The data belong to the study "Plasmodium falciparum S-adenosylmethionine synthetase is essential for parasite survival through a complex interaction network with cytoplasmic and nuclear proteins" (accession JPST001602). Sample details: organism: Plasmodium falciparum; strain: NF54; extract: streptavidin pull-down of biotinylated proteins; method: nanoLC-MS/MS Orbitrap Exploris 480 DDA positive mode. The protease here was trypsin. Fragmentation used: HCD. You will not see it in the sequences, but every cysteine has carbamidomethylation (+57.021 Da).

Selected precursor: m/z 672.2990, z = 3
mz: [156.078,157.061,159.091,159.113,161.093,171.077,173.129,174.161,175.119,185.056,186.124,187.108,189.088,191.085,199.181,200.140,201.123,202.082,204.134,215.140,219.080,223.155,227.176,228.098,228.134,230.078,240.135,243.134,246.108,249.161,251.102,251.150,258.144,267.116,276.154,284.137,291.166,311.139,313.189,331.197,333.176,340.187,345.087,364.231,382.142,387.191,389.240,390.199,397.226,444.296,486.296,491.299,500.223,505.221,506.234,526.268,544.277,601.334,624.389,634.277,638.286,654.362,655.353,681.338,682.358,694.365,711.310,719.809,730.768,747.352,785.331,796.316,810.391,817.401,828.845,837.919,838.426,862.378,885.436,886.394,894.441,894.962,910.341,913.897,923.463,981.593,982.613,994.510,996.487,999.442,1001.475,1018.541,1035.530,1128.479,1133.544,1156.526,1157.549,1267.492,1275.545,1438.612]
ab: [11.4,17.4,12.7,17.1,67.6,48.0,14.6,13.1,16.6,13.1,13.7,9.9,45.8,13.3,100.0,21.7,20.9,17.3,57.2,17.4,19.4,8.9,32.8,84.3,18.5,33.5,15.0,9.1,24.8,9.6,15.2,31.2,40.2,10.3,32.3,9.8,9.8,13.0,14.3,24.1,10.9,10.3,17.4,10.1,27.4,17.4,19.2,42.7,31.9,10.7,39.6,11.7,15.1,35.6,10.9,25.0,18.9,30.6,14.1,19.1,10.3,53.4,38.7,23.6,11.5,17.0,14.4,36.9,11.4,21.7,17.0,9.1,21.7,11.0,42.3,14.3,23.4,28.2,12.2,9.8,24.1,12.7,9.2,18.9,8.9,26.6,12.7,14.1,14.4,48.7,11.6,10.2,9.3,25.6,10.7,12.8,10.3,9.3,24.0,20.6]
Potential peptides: {"STGISMYFEHDLEDGEGK": 0.99}
Modified residues: none; Molecular formula: C86H127N21O33S; Calculated monoisotopic mass: 2013.8626 Da; Explained intensity: 38%; Bond coverage: 14 of 17; Measured neutral mass: 2013.875 Da
Fragment matches:
161.09 a2+
171.08 b2-H2O+
186.12 y2-H2O+
187.11 y2-NH3+
189.09 b2+
204.13 y2+
228.10 b3-H2O+
240.14 int. GIS-H2O
246.11 b3+
258.14 int. GIS
333.18 y3+
382.14 int. SMY
390.20 y4+
500.22 y9++
505.22 y5+
719.81 y12++
747.35 y7+
785.33 y13++
828.85 y14++
862.38 y8+
913.90 y16++
999.44 y9+
1128.48 y10+
1275.55 y11+
1438.61 y12+